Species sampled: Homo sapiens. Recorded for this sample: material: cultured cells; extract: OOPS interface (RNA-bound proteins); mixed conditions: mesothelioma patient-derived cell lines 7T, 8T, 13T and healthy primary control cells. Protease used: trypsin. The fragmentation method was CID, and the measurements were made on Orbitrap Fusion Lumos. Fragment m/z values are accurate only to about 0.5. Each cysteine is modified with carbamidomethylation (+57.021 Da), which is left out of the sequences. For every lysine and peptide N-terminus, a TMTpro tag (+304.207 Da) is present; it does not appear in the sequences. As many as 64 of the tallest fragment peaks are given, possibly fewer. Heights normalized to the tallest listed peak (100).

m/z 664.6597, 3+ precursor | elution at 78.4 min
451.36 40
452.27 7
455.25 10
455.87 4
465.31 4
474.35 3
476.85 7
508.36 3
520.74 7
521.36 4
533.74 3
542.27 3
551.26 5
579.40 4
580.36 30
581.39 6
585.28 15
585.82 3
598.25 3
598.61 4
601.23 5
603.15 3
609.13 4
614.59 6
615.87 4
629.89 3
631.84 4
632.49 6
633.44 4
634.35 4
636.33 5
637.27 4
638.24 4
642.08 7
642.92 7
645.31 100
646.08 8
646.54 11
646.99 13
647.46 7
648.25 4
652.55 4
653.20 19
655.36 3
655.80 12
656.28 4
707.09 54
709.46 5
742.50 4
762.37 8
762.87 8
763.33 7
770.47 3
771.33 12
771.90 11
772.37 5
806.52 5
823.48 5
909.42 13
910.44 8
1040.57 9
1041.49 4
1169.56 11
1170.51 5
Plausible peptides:
1. MDPNFMENEEK (0.99)
Theoretical neutral mass: 1990.9625 Da
Mass error: -2.6 ppm
Matched intensity: 45%
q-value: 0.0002
Protein: Pre-mRNA-splicing factor CWC22 homolog (CWC22, Q9HCG8)
Position in protein: 387-397
Organism: Homo sapiens
Order not fixed by the main ion series: M1-D2, P3-N4
Peak assignments: 707.09 [b9^2+] | 451.36 [y1] | 580.36 [y2] | 585.28 [b7^2+] | 909.42 [b5] | 771.33 [b10^2+] | 1169.56 [b7] | 455.25 [b5^2+] | 1040.57 [b6] | 762.37 [b4] | 910.44 [b5 isotope] | 452.27 [y1 isotope] | 520.74 [b6^2+] | 476.85 [y5^2+] | 581.39 [y2 isotope] | 1170.51 [b7 isotope] | 823.48 [y4] | 551.26 [b2] | 709.46 [y3] | 1041.49 [b6 isotope] | 615.87 [y7^2+] | 542.27 [y6^2+]